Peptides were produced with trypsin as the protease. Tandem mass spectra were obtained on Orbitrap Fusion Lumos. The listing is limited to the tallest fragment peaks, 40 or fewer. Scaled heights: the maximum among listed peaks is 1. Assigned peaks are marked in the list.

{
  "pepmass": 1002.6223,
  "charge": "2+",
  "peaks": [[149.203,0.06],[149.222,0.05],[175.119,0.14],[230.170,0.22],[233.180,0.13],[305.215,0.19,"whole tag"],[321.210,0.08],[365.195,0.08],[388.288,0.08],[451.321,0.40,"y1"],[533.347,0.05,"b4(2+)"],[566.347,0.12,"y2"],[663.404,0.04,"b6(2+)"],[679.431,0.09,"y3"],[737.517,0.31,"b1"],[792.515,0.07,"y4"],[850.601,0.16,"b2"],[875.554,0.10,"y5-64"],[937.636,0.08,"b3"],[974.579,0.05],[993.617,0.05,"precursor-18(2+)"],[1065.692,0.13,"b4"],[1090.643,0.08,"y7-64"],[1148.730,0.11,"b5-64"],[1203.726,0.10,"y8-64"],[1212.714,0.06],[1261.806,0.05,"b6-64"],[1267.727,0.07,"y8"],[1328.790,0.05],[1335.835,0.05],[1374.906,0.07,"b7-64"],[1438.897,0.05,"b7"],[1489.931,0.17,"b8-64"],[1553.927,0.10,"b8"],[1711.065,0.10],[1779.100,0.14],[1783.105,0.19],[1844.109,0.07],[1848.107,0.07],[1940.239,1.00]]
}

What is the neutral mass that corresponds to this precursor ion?
2003.230 Da, found by subtracting 1.00728 from the m/z and multiplying the difference by 2.

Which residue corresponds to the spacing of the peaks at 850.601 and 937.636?
Gap of 87.035 observed, consistent with residue mass 87.032 for serine (S).

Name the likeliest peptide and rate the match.
[+304.2071]-K[+304.2071]LSQM[+15.9949]ILDK[+304.2071]
Confidence in the match: confident, 99%
Lower-ranked matches: -

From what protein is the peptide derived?
26S proteasome non-ATPase regulatory subunit 11 (Psmd11, Q8BG32), residues 364 to 372.

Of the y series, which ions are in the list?
y1, y2, y3, y4 and y8.

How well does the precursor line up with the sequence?
The calculated m/z comes out at 1002.6208, for an error of +1.5 ppm.